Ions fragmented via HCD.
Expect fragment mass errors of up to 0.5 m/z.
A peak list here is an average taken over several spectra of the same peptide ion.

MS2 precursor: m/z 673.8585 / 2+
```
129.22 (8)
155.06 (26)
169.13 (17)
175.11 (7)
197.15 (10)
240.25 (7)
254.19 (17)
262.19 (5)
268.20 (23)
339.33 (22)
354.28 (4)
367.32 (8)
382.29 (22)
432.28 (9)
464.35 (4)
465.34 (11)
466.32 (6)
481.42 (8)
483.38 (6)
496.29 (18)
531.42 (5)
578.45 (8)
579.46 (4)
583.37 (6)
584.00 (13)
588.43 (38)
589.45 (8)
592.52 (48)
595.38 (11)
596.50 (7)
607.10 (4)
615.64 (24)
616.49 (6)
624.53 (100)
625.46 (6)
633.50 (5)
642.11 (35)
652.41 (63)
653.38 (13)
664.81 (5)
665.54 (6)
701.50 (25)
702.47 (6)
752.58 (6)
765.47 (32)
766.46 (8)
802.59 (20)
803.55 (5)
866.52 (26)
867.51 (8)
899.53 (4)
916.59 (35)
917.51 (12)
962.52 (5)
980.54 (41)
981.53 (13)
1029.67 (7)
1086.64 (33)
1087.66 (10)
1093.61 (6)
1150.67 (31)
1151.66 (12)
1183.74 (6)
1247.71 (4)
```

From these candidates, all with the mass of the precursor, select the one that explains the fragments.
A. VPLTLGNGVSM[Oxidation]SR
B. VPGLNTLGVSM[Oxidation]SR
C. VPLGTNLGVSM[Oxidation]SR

Candidate B, VPGLNTLGVSM[Oxidation]SR.

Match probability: 99%
Annotation:
624.53: y12++
652.41: y6
980.54: y9
765.47: y7
1150.67: y11
866.52: y8
615.64: y12-H2O++
339.33: a4
496.29: y4
169.13: a2
254.19: b3
653.38: y6 isotope
981.53: y9 isotope
1151.66: y11 isotope
595.38: y5
197.15: b2
367.32: b4
766.46: y7 isotope
481.42: b5
867.51: y8 isotope
175.11: y1
752.58: b8
1093.61: y10
962.52: y9-H2O
262.19: y2
1247.71: y12
464.35: b5-NH3